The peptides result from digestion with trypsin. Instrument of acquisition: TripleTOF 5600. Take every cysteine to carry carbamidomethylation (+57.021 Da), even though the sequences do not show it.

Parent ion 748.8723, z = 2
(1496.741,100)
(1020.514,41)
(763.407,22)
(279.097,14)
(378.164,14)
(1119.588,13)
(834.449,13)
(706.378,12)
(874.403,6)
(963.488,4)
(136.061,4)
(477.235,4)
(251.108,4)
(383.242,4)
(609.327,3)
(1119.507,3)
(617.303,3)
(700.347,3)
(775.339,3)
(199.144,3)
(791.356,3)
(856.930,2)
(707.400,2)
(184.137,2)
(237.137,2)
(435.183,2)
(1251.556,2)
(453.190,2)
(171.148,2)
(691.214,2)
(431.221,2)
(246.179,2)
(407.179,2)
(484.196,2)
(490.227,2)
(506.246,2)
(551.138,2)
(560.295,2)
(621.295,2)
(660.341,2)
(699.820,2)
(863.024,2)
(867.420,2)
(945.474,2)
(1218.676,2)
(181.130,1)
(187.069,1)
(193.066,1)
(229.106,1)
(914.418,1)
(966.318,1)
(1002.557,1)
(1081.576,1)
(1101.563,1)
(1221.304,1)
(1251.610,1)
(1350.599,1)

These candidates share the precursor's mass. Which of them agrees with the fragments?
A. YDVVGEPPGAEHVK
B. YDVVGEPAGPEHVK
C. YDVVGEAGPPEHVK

C fits best.

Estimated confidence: confident
Interpreted peaks: 171.15: int. VV-CO, 187.07: int. GE, 199.14: int. VV, 237.14: int. HV, 246.18: y2, 279.10: b2, 378.16: b3, 383.24: y3, 477.24: b4, 560.30: y11²⁺, 609.33: y5, 706.38: y6, 763.41: y7, 791.36: b8, 834.45: y8, 945.47: y9-H2O, 963.49: y9, 1020.51: y10, 1101.56: y11-H2O, 1119.59: y11, 1251.56: b12, 1496.74: prec